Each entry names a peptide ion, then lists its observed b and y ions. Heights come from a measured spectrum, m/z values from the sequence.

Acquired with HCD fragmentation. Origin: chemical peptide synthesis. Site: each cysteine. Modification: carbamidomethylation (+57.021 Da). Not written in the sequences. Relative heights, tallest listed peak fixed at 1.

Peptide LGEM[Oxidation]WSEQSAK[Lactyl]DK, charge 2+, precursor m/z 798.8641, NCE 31
-----
1. pk 147.113 0.168 <y1>
2. pk 171.113 0.245 <b2>
3. pk 262.140 0.403 <y2>
4. pk 300.155 0.422 <b3>
5. pk 447.191 0.377 <b4>
6. pk 462.256 0.426 <y3>
7. pk 533.293 0.241 <y4>
8. pk 575.772 0.051 <y9^2+>
9. pk 620.325 0.484 <y5>
10. pk 633.270 0.075 <b5>
11. pk 649.290 0.093 <y10^2+>
12. pk 668.298 0.003 <b11^2+>
13. pk 713.811 0.010 <y11^2+>
14. pk 720.302 0.047 <b6>
15. pk 725.811 0.003 <b12^2+>
16. pk 742.322 0.018 <y12^2+>
17. pk 748.384 0.288 <y6>
18. pk 849.345 0.027 <b7>
19. pk 877.426 0.361 <y7>
20. pk 964.458 1.000 <y8>
21. pk 977.403 0.017 <b8>
22. pk 1064.435 0.006 <b9>
23. pk 1135.472 0.013 <b10>
24. pk 1150.537 0.698 <y9>
25. pk 1297.573 0.068 <y10>
26. pk 1426.615 0.007 <y11>
27. pk 1450.615 0.004 <b12>
28. pk 1483.637 0.048 <y12>
-----

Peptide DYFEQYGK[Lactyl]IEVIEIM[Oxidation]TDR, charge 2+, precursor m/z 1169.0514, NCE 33
-----
1. pk 175.119 1.000 <y1>
2. pk 279.098 0.738 <b2>
3. pk 391.194 0.134 <y3>
4. pk 426.166 0.837 <b3>
5. pk 538.229 0.167 <y4>
6. pk 555.209 0.558 <b4>
7. pk 651.313 0.149 <y5>
8. pk 683.267 0.124 <b5>
9. pk 780.356 0.375 <y6>
10. pk 846.330 0.136 <b6>
11. pk 893.440 0.488 <y7>
12. pk 992.508 0.326 <y8>
13. pk 1081.996 0.146 <b17^2+>
14. pk 1121.551 0.354 <y9>
15. pk 1234.635 0.258 <y10>
16. pk 1491.772 0.239 <y12>
-----

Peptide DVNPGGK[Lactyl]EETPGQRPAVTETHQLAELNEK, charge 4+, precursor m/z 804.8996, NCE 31
-----
1. pk 147.113 0.207 <y1>
2. pk 215.103 0.722 <b2>
3. pk 252.145 0.020 <y4^2+>
4. pk 276.155 0.083 <y2>
5. pk 329.146 0.336 <b3>
6. pk 352.185 0.011 <y6^2+>
7. pk 361.193 0.009 <y9^3+>
8. pk 390.198 0.089 <y3>
9. pk 426.198 0.059 <b4>
10. pk 472.756 0.017 <y8^2+>
11. pk 483.220 0.030 <b5>
12. pk 503.282 0.153 <y4>
13. pk 560.625 0.008 <y15^3+>
14. pk 591.809 0.184 <y10^2+>
15. pk 632.325 0.212 <y5>
16. pk 656.331 0.012 <y11^2+>
17. pk 703.362 0.216 <y6>
18. pk 706.703 0.109 <y19^3+>
19. pk 706.854 0.028 <y12^2+>
20. pk 740.385 0.085 <y20^3+>
21. pk 756.389 0.023 <y13^2+>
22. pk 758.365 0.041 <b21^3+>
23. pk 783.400 0.156 <y21^3+>
24. pk 791.907 0.010 <y14^2+>
25. pk 816.446 0.255 <y7>
26. pk 817.892 0.002 <b15^2+>
27. pk 826.414 0.352 <y22^3+>
28. pk 840.434 0.071 <y15^2+>
29. pk 869.400 0.014 <b8>
30. pk 893.119 0.130 <y23^3+>
31. pk 905.439 0.014 <b25^3+>
32. pk 912.126 0.172 <y24^3+>
33. pk 918.484 0.043 <y16^2+>
34. pk 931.133 0.259 <y25^3+>
35. pk 944.505 0.168 <y8>
36. pk 953.469 0.007 <b18^2+>
37. pk 963.484 1.000 <y26^3+>
38. pk 981.148 0.011 <b27^3+>
39. pk 982.513 0.006 <y17^2+>
40. pk 1001.499 0.118 <y27^3+>
41. pk 1011.024 0.020 <y18^2+>
42. pk 1017.990 0.002 <b19^2+>
43. pk 1034.521 0.017 <y28^3+>
44. pk 1059.551 0.233 <y19^2+>
45. pk 1081.564 0.056 <y9>
46. pk 1099.490 0.002 <b10>
47. pk 1110.074 0.140 <y20^2+>
48. pk 1137.043 0.007 <b21^2+>
49. pk 1174.596 0.081 <y21^2+>
50. pk 1182.611 0.014 <y10>
51. pk 1239.117 0.066 <y22^2+>
52. pk 1311.654 0.017 <y11>
53. pk 1367.686 0.009 <y24^2+>
54. pk 1381.623 0.006 <b13>
55. pk 1396.197 0.053 <y25^2+>
56. pk 1412.702 0.004 <y12>
57. pk 1444.723 0.006 <y26^2+>
58. pk 1511.770 0.003 <y13>
-----

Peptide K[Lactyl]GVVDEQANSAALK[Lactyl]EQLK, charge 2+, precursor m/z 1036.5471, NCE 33
-----
1. pk 147.113 0.173 <y1>
2. pk 258.145 0.305 <b2>
3. pk 260.197 0.085 <y2>
4. pk 357.213 1.000 <b3>
5. pk 456.282 0.120 <b4>
6. pk 517.298 0.174 <y4>
7. pk 571.309 0.104 <b5>
8. pk 717.414 0.159 <y5>
9. pk 830.498 0.122 <y6>
10. pk 901.535 0.164 <y7>
11. pk 972.572 0.116 <y8>
12. pk 1059.604 0.180 <y9>
13. pk 1173.647 0.186 <y10>
14. pk 1244.684 0.192 <y11>
15. pk 1372.743 0.115 <y12>
16. pk 1501.786 0.074 <y13>
17. pk 1616.813 0.148 <y14>
18. pk 1715.881 0.109 <y15>
-----

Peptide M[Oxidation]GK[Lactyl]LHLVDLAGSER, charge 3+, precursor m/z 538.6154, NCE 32
-----
1. pk 175.119 0.782 <y1>
2. pk 205.064 0.036 <b2>
3. pk 224.611 0.027 <y4^2+>
4. pk 304.162 0.113 <y2>
5. pk 384.707 0.105 <b6^2+>
6. pk 391.194 0.268 <y3>
7. pk 405.180 0.097 <b3>
8. pk 423.719 0.068 <y8^2+>
9. pk 448.215 1.000 <y4>
10. pk 491.755 0.150 <b8^2+>
11. pk 519.252 0.561 <y5>
12. pk 548.791 0.087 <y10^2+>
13. pk 605.333 0.070 <y11^2+>
14. pk 632.336 0.352 <y6>
15. pk 655.323 0.333 <b5>
16. pk 705.391 0.127 <y12^2+>
17. pk 720.364 0.231 <b13^2+>
18. pk 733.902 0.265 <y13^2+>
19. pk 747.363 0.561 <y7>
20. pk 768.407 0.011 <b6>
21. pk 846.432 0.399 <y8>
22. pk 959.516 0.182 <y9>
23. pk 982.503 0.175 <b8>
24. pk 1095.587 0.049 <b9>
25. pk 1096.575 0.027 <y10>
-----

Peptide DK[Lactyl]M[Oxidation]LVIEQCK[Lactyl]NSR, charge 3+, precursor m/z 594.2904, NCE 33
-----
1. pk 175.119 0.266 <y1>
2. pk 262.151 0.231 <y2>
3. pk 316.150 0.528 <b2>
4. pk 376.194 0.579 <y3>
5. pk 463.186 1.000 <b3>
6. pk 576.270 0.896 <b4>
7. pk 576.310 0.591 <y4>
8. pk 675.338 0.842 <b5>
9. pk 788.422 0.203 <b6>
-----